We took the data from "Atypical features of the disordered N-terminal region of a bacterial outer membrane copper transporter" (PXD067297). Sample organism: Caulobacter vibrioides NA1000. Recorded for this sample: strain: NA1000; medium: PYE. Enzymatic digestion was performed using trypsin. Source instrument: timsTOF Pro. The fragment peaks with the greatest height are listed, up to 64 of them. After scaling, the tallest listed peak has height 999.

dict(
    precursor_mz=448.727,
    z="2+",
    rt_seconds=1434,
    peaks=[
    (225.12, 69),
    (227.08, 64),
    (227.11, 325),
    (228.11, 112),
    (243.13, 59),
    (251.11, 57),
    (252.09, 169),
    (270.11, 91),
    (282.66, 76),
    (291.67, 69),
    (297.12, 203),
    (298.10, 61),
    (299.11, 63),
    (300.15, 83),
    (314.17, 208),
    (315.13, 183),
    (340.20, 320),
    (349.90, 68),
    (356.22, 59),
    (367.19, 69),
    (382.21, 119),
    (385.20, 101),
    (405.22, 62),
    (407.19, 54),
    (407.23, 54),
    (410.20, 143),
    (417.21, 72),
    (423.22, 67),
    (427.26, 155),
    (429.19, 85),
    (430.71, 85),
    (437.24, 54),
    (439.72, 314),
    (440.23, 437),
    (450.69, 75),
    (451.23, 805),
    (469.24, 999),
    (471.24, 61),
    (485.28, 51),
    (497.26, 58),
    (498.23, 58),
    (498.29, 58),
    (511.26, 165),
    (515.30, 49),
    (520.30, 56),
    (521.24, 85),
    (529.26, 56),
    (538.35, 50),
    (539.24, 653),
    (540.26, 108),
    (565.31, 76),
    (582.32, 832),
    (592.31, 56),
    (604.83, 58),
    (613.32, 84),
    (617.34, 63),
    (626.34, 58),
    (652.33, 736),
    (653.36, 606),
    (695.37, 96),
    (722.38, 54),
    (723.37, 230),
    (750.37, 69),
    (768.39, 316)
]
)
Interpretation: QDALELAH [very strong, 99%]
Chemical formula: C38H61N11O14
Theoretical neutral mass: 895.4399 Da
Intensity explained: 68%
Backbone bonds with an ion: 6 of 7
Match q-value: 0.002
Measured neutral mass: 895.439 Da
Peptide ends: one end was not made by the enzyme
Annotation: 227.11: y2 | 340.20: y3 | 469.24: y4 | 582.32: y5 | 653.36: y6 | 768.39: y7 | 315.13: b3 | 451.23: y4-H2O | 282.66: y5-H2O++ | 750.37: y7-H2O | 297.12: b3-H2O | 298.10: b3-NH3 | 410.20: b4-H2O | 539.24: b5-H2O | 652.33: b6-H2O | 723.37: b7-H2O | 439.72: parent-H2O++ | 225.12: int LE-H2O | 243.13: int LE | 300.15: int DAL | 314.17: int ALE | 429.19: int DALE